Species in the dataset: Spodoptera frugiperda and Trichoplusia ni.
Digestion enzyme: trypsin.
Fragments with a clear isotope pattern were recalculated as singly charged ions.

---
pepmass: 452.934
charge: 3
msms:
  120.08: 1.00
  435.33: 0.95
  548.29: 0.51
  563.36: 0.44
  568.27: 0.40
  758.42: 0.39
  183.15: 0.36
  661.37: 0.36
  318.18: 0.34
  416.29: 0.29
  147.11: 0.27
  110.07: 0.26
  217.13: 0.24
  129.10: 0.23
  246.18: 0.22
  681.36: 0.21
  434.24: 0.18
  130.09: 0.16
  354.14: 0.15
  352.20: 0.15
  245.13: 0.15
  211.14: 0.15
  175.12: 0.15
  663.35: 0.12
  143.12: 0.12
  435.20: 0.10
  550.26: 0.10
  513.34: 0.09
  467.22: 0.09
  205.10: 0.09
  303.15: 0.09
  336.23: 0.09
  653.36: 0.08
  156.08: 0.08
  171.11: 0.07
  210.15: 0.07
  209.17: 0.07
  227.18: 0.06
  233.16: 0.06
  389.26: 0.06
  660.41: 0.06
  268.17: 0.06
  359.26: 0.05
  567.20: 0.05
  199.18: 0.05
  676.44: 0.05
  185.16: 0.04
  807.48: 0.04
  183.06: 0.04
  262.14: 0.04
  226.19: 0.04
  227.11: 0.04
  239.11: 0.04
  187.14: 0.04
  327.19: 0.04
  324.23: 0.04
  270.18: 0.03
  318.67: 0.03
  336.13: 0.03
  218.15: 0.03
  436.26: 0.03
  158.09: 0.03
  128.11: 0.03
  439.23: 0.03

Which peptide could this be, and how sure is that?
1) TLHTDILFGLVK: secure

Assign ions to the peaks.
[(110.07, "H immonium"), (120.08, "F immonium"), (129.10, "y1-H2O"), (130.09, "y1-NH3"), (147.11, "y1"), (187.14, "a2"), (246.18, "y2"), (270.18, "int. GLV"), (318.18, "int. LFG"), (336.13, "int. HTD-H2O"), (352.20, "b3"), (354.14, "int. HTD"), (359.26, "y3"), (416.29, "y4"), (467.22, "int. LHTD"), (550.26, "b5-H2O"), (563.36, "y5"), (568.27, "b5"), (653.36, "a6"), (663.35, "b6-H2O"), (676.44, "y6"), (681.36, "b6")]

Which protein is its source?
RNA helicase (LOC118273201, A0A2H1WMD2, Spodoptera frugiperda), residues 369 to 380 (other genes whose proteins hold it: 1).

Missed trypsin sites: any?
None were missed.

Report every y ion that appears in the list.
y1, y2, y3, y4, y5 and y6.

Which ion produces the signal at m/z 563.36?
That's y5 at m/z 563.36, in other words the last 5 residues (FGLVK), charge 1+.